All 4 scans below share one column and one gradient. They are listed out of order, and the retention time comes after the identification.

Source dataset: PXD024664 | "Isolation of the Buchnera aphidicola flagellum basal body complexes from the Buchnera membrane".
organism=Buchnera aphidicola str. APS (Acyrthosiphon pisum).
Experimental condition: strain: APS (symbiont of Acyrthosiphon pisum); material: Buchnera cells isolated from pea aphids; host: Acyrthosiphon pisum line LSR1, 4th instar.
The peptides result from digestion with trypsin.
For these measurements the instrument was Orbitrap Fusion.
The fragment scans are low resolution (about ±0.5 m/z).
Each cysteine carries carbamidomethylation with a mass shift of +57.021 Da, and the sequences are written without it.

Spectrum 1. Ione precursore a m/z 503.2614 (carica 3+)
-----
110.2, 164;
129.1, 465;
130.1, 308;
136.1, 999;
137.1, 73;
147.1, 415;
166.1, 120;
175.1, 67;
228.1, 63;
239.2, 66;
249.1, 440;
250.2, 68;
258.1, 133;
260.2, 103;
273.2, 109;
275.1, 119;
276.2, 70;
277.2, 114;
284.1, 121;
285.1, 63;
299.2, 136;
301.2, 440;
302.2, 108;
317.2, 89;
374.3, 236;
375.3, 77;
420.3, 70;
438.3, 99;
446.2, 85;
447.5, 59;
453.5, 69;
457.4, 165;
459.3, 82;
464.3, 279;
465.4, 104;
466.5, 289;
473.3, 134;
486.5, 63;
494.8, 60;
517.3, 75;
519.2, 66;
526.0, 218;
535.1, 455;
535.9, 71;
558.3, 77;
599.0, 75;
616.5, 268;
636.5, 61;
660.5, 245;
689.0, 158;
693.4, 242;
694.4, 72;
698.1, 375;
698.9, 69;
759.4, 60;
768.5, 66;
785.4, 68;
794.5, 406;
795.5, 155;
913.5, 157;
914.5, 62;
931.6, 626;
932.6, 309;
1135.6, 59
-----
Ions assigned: {"147.1": "y1", "260.2": "y2", "317.2": "y3", "374.3": "y4", "473.3": "y5", "636.5": "y6", "693.4": "y7", "794.5": "y8", "931.6": "y9", "466.5": "y9^2+", "535.1": "y10^2+", "616.5": "y11^2+", "698.1": "y12^2+", "277.2": "b2", "129.1": "y1-H2O", "299.2": "y3-H2O", "913.5": "y9-H2O", "457.4": "y9-H2O^2+", "526.0": "y10-H2O^2+", "689.0": "y12-H2O^2+", "249.1": "a2", "110.2": "imm H", "136.1": "imm Y", "375.3": "y4 isotope", "694.4": "y7 isotope", "795.5": "y8 isotope", "932.6": "y9 isotope"}
Best match: IYYHHTGYVGGIK
Posterior probability: 0.99
Retention time: 17.2 min

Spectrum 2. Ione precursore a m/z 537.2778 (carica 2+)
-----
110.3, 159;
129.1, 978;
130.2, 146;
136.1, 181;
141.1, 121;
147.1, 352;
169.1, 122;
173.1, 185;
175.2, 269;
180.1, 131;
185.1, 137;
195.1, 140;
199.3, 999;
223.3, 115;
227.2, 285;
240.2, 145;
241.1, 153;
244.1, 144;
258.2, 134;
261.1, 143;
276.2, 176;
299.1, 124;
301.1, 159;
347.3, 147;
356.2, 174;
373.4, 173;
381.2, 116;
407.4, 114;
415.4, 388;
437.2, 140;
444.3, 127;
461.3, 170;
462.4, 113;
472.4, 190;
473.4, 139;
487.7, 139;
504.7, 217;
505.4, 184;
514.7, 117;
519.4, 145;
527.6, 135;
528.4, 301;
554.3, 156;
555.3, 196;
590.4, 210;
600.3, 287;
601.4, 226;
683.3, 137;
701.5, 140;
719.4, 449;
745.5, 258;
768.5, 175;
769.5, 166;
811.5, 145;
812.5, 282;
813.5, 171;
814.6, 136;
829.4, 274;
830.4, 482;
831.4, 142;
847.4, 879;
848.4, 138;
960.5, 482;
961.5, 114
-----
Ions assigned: {"147.1": "y1", "276.2": "y2", "347.3": "y3", "461.3": "y4", "590.4": "y5", "719.4": "y6", "847.4": "y7", "960.5": "y8", "227.2": "b2", "129.1": "y1-H2O", "258.2": "y2-H2O", "829.4": "y7-H2O", "830.4": "y7-NH3", "415.4": "y7-H2O^2+", "199.3": "a2", "528.4": "precursor-H2O^2+", "831.4": "y7-NH3 isotope", "848.4": "y7 isotope", "961.5": "y8 isotope"}
Best match: ILQEENAEK
Posterior probability: 0.99
Retention time: 13.5 min

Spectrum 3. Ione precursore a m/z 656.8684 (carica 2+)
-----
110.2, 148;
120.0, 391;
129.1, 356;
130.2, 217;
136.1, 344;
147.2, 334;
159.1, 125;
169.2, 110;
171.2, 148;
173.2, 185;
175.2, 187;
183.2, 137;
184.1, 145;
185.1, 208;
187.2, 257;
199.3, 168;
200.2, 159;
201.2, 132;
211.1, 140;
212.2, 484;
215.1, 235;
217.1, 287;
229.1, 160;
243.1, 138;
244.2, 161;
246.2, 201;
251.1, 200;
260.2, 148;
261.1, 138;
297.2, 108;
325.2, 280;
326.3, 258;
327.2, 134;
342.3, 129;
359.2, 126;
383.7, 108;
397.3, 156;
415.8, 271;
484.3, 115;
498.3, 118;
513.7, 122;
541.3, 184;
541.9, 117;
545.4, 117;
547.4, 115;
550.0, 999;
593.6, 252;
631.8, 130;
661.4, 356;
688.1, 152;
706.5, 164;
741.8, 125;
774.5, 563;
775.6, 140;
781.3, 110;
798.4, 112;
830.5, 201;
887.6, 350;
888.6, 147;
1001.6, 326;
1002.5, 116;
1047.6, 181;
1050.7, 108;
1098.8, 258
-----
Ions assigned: {"147.2": "y1", "246.2": "y2", "359.2": "y3", "547.4": "y5", "661.4": "y6", "774.5": "y7", "887.6": "y8", "1001.6": "y9", "1098.8": "y10", "550.0": "y10^2+", "215.1": "b2", "129.1": "y1-H2O", "187.2": "a2", "775.6": "y7 isotope", "888.6": "y8 isotope", "1002.5": "y9 isotope"}
Best match: VDPNILNGMIVK
Posterior probability: 0.99
Retention time: 39.6 min

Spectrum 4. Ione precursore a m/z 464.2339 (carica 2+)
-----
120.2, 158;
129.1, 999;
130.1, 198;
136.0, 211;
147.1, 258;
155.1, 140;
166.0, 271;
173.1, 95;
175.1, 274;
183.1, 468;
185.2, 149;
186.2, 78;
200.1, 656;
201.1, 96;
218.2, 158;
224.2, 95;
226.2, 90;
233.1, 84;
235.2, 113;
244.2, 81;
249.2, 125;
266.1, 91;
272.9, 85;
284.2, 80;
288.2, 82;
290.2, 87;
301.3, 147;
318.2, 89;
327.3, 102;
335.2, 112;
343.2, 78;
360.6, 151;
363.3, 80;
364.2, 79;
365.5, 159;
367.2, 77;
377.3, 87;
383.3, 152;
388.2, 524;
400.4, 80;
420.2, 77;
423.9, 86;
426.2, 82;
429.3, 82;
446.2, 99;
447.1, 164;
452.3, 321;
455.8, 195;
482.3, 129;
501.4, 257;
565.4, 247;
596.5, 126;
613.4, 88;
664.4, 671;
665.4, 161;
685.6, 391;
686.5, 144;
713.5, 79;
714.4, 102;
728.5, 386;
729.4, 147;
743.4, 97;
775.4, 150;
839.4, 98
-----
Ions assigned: {"147.1": "y1", "218.2": "y2", "452.3": "y4", "565.4": "y5", "728.5": "y6", "200.1": "b2", "363.3": "b3", "129.1": "y1-H2O", "183.1": "b2-NH3", "335.2": "a3", "136.0": "imm Y", "729.4": "y6 isotope"}
Best match: AQYISM[+15.9949]AK
Posterior probability: 0.99
Retention time: 13.4 min